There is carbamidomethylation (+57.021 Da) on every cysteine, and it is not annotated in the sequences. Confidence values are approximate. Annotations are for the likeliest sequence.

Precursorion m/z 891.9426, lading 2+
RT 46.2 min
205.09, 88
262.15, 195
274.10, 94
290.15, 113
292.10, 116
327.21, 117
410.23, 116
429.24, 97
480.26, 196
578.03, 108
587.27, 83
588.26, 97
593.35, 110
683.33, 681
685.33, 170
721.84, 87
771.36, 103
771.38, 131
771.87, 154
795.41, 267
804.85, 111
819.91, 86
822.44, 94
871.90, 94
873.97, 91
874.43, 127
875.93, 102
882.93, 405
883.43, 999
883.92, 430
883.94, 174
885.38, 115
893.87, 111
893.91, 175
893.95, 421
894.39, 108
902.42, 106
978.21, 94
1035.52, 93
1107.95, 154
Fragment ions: {"262.15": "y2", "771.36": "y14^2", "480.26": "b4", "593.35": "b5", "795.41": "b7", "882.93": "precursor-H2O^2", "883.43": "precursor-NH3^2", "771.87": "y14^2 13C"}
Call: QLHTLSDTLWGPGDSR
Certainty: 0.90
Modifications: none
Molecular formula: C77H119N23O26
Matched intensity: 34%
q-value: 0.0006
Order not shown by the fragments: Q1-L2, H3-T4, S6-D7, T8-D14, S15-R16

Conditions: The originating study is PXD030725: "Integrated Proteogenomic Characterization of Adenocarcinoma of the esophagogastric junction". Sampled organism(s): Homo sapiens. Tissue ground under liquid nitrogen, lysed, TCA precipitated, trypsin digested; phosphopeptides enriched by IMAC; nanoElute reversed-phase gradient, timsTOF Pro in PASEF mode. Experimental condition: material: esophagogastric junction tissue. Protein digestion was performed with trypsin.